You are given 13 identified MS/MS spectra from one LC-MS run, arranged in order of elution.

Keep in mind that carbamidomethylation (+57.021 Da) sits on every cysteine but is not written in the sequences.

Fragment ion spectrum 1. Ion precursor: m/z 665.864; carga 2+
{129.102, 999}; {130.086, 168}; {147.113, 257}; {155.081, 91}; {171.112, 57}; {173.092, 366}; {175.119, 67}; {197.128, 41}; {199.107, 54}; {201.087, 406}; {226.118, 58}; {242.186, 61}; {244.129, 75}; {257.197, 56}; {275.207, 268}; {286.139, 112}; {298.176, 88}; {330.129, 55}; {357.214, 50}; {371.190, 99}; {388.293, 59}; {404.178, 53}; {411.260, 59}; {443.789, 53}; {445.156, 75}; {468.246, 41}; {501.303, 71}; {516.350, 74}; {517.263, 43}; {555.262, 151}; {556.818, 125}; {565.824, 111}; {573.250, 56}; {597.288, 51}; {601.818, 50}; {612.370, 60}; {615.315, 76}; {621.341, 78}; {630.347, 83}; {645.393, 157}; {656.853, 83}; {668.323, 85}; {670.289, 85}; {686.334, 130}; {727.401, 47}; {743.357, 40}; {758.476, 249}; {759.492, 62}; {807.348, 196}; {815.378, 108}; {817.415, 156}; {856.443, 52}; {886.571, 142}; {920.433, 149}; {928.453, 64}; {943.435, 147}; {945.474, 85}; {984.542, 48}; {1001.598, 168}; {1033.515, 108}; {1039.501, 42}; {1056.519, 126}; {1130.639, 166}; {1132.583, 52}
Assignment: AEEDKLEQIKK
Conf.: 99%
Modified residues: none
Explained intensity: 70%
Bond coverage: 10 of 10
Interpreted peaks:
129.10 y1-18
201.09 b2
173.09 a2
275.21 y2
147.11 y1
758.48 y6
1001.60 y8
130.09 y1-17
1130.64 y9
645.39 y5
943.44 b8
886.57 y7
686.33 b6
1056.52 b9
556.82 y9-18^2
565.82 y9^2
815.38 b7
371.19 int LEQ
668.32 b6-18
630.35 y10^2
656.85 precursor-18^2
621.34 y10-18^2
445.16 b4
244.13 int DK
516.35 y4
501.30 y8^2
242.19 int KL
388.29 y3
257.20 y2-18
573.25 b5
330.13 b3
443.79 y7^2
357.21 int DKL
1039.50 b9-17

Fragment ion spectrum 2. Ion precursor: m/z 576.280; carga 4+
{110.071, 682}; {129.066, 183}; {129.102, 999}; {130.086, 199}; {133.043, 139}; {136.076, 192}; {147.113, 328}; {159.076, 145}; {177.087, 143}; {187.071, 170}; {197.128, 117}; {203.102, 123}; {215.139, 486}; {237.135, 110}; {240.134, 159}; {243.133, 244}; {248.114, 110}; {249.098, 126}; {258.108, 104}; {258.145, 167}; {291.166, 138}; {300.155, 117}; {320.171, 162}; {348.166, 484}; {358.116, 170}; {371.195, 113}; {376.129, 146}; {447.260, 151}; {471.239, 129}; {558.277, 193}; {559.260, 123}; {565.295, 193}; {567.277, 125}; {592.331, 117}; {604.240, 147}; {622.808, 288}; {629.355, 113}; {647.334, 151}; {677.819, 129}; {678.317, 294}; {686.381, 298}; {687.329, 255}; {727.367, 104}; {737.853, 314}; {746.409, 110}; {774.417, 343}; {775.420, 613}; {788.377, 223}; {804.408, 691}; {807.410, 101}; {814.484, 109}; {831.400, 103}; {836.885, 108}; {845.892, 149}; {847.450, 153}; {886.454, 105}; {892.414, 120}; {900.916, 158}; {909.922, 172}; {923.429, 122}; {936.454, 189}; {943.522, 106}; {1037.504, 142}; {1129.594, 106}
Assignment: LEGALGADTTEDGEEKGPEKQK
Conf.: 99%
Modified residues: none
Explained intensity: 43%
Bond coverage: 15 of 21
Interpreted peaks:
129.10 y1-18
215.14 a2
147.11 y1
737.85 y13^2
686.38 y6
678.32 y12-18^2
622.81 y11^2
687.33 y12^2
243.13 b2
788.38 y14^2
130.09 y1-17
565.30 y10^2
909.92 y17^2
258.15 y2-17
900.92 y17-18^2
845.89 y15^2
300.16 b3
629.36 y5
371.20 b4
814.48 y7
836.89 y15-18^2
943.52 y8
1129.59 y10
727.37 b8
258.11 int EGA

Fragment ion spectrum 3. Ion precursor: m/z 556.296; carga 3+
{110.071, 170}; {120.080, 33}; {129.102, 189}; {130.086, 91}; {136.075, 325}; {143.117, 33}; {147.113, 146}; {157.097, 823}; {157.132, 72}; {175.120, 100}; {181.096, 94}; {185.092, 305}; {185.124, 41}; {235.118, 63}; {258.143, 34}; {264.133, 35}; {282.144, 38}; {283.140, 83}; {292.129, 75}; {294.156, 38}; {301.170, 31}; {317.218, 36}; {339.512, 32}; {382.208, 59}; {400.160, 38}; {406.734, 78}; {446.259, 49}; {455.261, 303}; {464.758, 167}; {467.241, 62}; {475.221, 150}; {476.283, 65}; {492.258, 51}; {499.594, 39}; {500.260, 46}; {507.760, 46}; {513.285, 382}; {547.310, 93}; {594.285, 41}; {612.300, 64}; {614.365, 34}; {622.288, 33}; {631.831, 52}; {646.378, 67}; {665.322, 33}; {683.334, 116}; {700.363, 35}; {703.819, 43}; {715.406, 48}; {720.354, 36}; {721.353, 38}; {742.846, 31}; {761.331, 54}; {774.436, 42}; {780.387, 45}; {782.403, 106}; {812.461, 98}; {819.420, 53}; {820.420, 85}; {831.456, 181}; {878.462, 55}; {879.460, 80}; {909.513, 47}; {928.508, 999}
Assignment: VAPHALSEEEKSTLR
Conf.: 90%
Modified residues: none
Explained intensity: 9%
Bond coverage: 5 of 14
Interpreted peaks:
110.07 H immonium
175.12 y1
476.28 y4
467.24 y12^3
631.83 y11^2
715.41 y6-18
499.59 y13^3
700.36 y12^2
143.12 a2
Looks chimeric with: SPPGQVTEAVK, 2+, precursor 556.80. Ions: y1 147.11, b2 185.09, b3 282.14, y3 317.22, y4 446.26, y5 547.31, y6 646.38, y7 774.44, y8 831.46, y9 928.51

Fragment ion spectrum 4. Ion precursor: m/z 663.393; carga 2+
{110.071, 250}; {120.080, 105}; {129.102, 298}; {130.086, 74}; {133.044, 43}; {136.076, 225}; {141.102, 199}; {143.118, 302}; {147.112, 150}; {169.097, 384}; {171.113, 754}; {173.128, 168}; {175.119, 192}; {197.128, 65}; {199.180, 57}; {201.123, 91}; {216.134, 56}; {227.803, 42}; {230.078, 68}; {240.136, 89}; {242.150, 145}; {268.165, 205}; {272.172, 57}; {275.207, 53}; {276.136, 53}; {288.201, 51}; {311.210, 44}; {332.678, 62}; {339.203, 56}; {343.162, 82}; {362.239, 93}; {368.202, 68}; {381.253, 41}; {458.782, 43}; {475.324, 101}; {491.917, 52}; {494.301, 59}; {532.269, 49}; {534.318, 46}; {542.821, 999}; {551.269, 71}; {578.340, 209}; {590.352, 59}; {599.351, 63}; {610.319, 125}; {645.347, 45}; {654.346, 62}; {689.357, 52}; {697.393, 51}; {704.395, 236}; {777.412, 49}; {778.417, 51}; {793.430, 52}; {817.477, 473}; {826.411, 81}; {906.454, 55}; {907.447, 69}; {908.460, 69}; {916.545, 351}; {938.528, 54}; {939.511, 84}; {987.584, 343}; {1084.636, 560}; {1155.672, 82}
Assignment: VAAPAVLNDISKK
Conf.: 99%
Modified residues: none
Explained intensity: 73%
Bond coverage: 11 of 12
Interpreted peaks:
542.82 y10^2
171.11 b2
1084.64 y10
817.48 y7
169.10 int AP
916.55 y8
987.58 y9
143.12 a2
129.10 y1-18
704.40 y6
578.34 y11^2
268.17 int PAV
141.10 int AP-28
173.13 int IS-28
147.11 y1
242.15 b3
610.32 int PAVLND
475.32 y4
362.24 y3
201.12 int IS
240.14 int AAP
1155.67 y11
343.16 int LND
130.09 y1-17
230.08 int ND
590.35 y5
339.20 b4
216.13 int SK
275.21 y2
311.21 a4

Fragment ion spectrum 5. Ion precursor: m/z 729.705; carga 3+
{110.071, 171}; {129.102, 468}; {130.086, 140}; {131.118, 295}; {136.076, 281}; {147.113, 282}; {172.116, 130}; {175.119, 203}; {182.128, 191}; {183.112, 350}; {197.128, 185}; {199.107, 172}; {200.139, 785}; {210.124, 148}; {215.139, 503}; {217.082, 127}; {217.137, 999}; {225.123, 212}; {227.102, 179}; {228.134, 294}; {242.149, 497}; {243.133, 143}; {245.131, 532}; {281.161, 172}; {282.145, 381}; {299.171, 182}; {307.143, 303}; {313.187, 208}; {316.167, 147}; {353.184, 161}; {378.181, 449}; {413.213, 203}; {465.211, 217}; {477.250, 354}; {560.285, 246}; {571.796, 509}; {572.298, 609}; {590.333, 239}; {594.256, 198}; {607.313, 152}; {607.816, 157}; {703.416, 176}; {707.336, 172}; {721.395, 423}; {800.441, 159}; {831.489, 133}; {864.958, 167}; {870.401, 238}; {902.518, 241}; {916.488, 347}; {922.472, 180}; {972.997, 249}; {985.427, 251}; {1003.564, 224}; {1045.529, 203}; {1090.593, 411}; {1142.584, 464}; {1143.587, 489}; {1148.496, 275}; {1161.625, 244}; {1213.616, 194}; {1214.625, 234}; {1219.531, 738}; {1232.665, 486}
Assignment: ELTDEEAERLQLEIDQKK
Conf.: 90%
Modified residues: none
Explained intensity: 13%
Bond coverage: 5 of 17
Interpreted peaks:
215.14 a2
129.10 y1-18
147.11 y1
973.00 y16^2
225.12 b2-18
922.47 y15^2
864.96 y14^2
800.44 y13^2
243.13 b2
130.09 y1-17
Looks chimeric with: QVAASTAQLLVACK, 2+, precursor 730.40. Ions: b2 228.13, b3 299.17, y2 307.14, y3 378.18, y4 477.25, y5 590.33, y6 703.42, y8 902.52, y9 1003.56, y10 1090.59, y11 1161.63, y12 1232.67

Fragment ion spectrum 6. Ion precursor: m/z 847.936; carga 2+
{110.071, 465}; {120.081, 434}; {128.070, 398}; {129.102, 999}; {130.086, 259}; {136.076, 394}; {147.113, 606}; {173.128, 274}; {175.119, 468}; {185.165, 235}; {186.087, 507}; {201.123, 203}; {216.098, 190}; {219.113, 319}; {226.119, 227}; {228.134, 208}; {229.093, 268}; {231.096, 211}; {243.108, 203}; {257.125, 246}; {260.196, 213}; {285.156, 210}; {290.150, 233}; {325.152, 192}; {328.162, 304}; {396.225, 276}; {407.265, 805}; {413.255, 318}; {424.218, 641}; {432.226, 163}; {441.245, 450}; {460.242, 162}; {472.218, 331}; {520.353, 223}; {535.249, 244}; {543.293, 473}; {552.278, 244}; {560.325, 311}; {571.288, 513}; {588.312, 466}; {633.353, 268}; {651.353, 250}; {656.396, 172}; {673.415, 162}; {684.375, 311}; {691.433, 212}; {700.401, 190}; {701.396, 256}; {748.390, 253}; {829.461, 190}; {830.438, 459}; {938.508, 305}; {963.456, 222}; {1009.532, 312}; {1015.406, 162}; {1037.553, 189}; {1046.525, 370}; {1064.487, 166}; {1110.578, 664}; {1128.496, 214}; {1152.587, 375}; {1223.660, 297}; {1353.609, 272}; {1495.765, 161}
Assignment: GQASQITASSLVQNYK
Conf.: 99%
Modified residues: none
Explained intensity: 30%
Bond coverage: 9 of 15
Interpreted peaks:
129.10 y1-18
1110.58 y10
424.22 y3
147.11 y1
186.09 b2
136.08 Y immonium
472.22 b5
1009.53 y9
1223.66 y11
130.09 y1-17
651.35 y5
257.13 b3
535.25 y4-17
552.28 y4

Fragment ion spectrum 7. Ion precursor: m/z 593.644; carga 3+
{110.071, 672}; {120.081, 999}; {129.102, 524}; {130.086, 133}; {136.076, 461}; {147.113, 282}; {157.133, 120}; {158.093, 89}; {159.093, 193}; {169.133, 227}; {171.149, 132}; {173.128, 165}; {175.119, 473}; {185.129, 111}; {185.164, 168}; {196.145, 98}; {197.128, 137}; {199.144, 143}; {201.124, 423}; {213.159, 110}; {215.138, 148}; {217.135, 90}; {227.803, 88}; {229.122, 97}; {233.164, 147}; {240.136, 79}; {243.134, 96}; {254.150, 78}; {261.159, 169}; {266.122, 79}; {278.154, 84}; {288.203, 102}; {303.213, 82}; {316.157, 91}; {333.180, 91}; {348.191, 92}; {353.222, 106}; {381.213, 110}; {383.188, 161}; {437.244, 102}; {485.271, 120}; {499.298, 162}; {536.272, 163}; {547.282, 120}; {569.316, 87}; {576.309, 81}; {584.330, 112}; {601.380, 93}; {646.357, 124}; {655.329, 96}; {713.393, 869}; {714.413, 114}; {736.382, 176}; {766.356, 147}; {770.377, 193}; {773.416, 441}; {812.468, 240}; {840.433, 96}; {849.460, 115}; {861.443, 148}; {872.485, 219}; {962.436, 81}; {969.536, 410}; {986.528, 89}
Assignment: QELFHQFISLSTSGGK
Conf.: 90%
Modified residues: none
Explained intensity: 30%
Bond coverage: 7 of 15
Interpreted peaks:
120.08 F immonium
110.07 H immonium
129.10 y1-18
147.11 y1
736.38 y8
261.16 y3
536.27 y6
383.19 b6-18^2
766.36 b6-17
130.09 y1-17
849.46 y9
655.33 b5
348.19 y4

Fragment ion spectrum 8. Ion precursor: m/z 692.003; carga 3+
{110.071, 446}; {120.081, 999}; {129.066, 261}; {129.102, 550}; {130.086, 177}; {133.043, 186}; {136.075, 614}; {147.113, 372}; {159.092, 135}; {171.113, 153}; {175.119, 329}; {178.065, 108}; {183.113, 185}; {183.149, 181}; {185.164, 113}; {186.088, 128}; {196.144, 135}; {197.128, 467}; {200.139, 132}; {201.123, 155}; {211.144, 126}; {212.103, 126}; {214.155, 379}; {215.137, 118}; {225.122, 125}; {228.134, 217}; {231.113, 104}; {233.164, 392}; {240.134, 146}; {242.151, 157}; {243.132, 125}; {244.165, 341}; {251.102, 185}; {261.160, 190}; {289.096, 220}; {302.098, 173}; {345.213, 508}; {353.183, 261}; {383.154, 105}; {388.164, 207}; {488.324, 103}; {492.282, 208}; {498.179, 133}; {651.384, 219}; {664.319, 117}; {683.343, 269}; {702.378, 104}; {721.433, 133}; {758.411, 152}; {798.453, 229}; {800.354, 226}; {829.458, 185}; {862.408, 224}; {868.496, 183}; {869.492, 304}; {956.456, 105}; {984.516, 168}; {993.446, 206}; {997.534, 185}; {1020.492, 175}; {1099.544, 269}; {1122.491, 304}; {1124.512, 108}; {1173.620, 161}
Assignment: QIQFADDMQEFTKFPTK
Conf.: 90%
Modified residues: none
Explained intensity: 32%
Bond coverage: 7 of 16
Interpreted peaks:
120.08 F immonium
129.10 y1-18
345.21 y3
214.16 a2
147.11 y1
353.18 b3-17
800.35 b7-18
492.28 y4
997.53 y8
868.50 y7
130.09 y1-17
302.10 int ADD
242.15 b2
721.43 y6
225.12 b2-17

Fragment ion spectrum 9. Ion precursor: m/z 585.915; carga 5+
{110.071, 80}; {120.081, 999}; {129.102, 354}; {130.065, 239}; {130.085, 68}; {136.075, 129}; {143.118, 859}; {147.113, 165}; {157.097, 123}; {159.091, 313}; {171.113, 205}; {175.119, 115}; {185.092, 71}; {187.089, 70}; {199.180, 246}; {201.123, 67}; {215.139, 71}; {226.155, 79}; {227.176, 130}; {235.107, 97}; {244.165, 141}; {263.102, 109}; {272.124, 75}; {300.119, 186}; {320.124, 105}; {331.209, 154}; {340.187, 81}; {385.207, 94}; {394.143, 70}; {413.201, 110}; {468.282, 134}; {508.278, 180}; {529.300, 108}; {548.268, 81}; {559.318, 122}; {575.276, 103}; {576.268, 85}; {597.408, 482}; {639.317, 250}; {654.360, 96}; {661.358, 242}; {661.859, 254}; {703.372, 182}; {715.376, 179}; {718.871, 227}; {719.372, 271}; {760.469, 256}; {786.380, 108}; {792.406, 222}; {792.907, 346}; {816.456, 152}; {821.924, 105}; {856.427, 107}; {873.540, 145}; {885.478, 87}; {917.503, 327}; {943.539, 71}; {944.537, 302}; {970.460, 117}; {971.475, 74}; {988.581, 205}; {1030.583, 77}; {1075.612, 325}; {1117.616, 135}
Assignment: KGTELWLGVDALGLNIYEHDDKLTPK
Conf.: 90%
Modified residues: none
Explained intensity: 17%
Bond coverage: 6 of 25
Interpreted peaks:
129.10 y1-18
159.09 W immonium
661.86 b13-18^2
715.38 b6
147.11 y1
244.17 y2
136.08 Y immonium
529.30 b5
821.92 y14^2
885.48 b8
110.07 H immonium
130.09 y1-17
Looks chimeric with: KPELWSDNFMDFVK, 3+, precursor 585.95. Ions: b2 226.16, b4 468.28, y4 508.28, y5 639.32, b5 654.36, y6 786.38, b8 970.46

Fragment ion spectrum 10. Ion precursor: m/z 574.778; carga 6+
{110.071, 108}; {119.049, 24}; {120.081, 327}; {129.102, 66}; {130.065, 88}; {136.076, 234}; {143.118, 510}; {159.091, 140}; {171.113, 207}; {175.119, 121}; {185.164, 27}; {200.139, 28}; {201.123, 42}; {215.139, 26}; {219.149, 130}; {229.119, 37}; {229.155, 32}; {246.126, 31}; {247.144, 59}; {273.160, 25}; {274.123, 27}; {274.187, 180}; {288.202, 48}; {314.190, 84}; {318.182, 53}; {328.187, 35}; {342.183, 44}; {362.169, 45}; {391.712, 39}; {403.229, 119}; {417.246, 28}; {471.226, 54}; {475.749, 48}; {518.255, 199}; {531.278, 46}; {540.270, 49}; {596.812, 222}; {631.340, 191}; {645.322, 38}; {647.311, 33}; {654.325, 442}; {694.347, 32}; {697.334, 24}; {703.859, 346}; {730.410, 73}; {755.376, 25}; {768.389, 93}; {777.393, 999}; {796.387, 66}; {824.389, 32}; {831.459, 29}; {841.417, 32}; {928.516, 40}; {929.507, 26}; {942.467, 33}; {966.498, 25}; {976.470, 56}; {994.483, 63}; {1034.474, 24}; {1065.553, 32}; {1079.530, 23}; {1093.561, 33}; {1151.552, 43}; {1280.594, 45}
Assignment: YPIEHGIVTNWDDMEKIWHHTFYNELR
Conf.: 90%
Modified residues: none
Explained intensity: 20%
Bond coverage: 9 of 26
Interpreted peaks:
120.08 F immonium
136.08 Y immonium
159.09 W immonium
175.12 y1
110.07 H immonium
540.27 y8^2
288.20 y2
531.28 y4
942.47 y7
647.31 b11-17^2
694.35 y5
824.39 y6-17
841.42 y6
417.25 y3
697.33 b6
1079.53 y8

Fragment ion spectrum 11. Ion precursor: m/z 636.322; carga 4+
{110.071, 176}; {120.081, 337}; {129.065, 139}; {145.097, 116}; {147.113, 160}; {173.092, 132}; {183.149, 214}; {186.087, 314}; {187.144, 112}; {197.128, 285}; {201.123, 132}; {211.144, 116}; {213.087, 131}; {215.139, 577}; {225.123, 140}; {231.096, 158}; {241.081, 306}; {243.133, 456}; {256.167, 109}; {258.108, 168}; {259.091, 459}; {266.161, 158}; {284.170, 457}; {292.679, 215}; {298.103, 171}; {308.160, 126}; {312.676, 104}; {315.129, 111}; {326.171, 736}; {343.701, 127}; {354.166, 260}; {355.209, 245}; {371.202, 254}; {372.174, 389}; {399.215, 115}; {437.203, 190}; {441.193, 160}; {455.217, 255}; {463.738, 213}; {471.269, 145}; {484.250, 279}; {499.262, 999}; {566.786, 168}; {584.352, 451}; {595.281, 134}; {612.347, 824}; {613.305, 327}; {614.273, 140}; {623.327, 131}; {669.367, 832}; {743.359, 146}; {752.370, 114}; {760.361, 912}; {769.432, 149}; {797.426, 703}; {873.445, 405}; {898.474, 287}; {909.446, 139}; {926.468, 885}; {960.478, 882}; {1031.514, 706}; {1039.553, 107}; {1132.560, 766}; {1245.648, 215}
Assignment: VRDQLGQELEELTASLFEEAHK
Conf.: 99%
Modified residues: none
Explained intensity: 82%
Bond coverage: 17 of 21
Interpreted peaks:
499.26 b4
760.36 y6
926.47 b8
960.48 y8
669.37 b6
612.35 b5
1132.56 y10
1031.51 y9
797.43 b7
215.14 int LT
259.09 int EE
284.17 y2
243.13 int EL
584.35 a5
873.45 y7
372.17 y6-17^2
120.08 b2-17^2
186.09 int GQ
241.08 int EE-18
898.47 a8
197.13 int LT-18
484.25 y4
371.20 b3
355.21 y3
1245.65 y11
463.74 b8^2
110.07 H immonium
566.79 y10^2
258.11 int QE
147.11 y1
231.10 int EE-28
266.16 y2-18
769.43 a7
743.36 y13-18^2
471.27 a4
225.12 int EL-18
909.45 b8-17
595.28 y5-18
173.09 int TA
201.12 int SL
623.33 y11^2
145.10 int TA-28
399.22 b7^2
752.37 y13^2
187.14 int LT-28
315.13 int GQE
1039.55 b9

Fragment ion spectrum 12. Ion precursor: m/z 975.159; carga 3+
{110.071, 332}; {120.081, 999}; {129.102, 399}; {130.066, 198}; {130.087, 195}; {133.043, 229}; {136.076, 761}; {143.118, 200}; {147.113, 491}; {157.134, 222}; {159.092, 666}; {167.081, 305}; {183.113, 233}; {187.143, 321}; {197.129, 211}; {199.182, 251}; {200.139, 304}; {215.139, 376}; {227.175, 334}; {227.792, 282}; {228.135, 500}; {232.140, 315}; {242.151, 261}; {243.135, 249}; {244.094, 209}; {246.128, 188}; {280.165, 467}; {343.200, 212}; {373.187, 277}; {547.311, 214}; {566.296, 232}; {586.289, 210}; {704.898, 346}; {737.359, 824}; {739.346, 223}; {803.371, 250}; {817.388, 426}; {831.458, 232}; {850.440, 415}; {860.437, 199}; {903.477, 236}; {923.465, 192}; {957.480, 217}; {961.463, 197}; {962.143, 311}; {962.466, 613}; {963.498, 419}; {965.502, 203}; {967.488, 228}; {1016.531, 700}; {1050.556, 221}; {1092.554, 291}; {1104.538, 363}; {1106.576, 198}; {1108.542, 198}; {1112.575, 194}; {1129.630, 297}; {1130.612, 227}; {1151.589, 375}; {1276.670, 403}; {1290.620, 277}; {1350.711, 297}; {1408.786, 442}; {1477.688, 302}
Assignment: INFDDNKDGLSAWELIELIGNGQFSK
Conf.: 90%
Modified residues: none
Explained intensity: 30%
Bond coverage: 8 of 25
Interpreted peaks:
120.08 F immonium
737.36 y7
159.09 W immonium
228.14 b2
147.11 y1
850.44 y8
129.10 y1-18
1151.59 y21-17^2
200.14 a2
1092.55 y10
1290.62 b12
803.37 b14^2
566.30 y5
130.09 y1-17

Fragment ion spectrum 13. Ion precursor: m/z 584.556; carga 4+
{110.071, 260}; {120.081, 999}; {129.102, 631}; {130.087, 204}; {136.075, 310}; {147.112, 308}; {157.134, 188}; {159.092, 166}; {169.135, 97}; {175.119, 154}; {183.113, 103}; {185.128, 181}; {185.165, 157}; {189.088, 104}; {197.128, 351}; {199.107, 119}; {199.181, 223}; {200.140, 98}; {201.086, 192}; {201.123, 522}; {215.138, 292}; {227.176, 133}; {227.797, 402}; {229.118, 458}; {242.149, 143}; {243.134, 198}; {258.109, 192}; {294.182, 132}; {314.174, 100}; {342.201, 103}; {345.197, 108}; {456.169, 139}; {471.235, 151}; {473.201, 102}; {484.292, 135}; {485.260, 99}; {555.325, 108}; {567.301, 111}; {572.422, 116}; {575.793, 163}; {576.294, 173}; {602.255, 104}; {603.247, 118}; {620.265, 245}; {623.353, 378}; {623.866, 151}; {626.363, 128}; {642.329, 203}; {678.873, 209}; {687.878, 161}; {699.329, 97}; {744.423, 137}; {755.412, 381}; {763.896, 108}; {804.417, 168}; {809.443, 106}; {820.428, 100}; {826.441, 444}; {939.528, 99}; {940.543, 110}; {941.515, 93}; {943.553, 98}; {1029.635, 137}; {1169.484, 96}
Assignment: QSGEAFVELESEDDVKLALKK
Conf.: 90%
Modified residues: none
Explained intensity: 33%
Bond coverage: 8 of 20
Interpreted peaks:
120.08 F immonium
129.10 y1-18
623.35 y11^2
147.11 y1
620.27 b6
678.87 y12-18^2
130.09 y1-17
258.11 int GEA
687.88 y12^2
456.17 b5-17
744.42 y13^2
1029.64 y9
603.25 b6-17
572.42 y5
602.26 b6-18
342.20 int VEL
473.20 b5

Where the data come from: This sample is of Mus musculus origin. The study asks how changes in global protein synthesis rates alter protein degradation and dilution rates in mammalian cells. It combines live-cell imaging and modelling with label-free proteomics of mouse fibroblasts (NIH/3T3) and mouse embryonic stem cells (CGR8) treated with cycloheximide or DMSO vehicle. Proteins were digested with trypsin. The mass spectrometer used was Orbitrap Exploris 480, with HCD as the fragmentation method.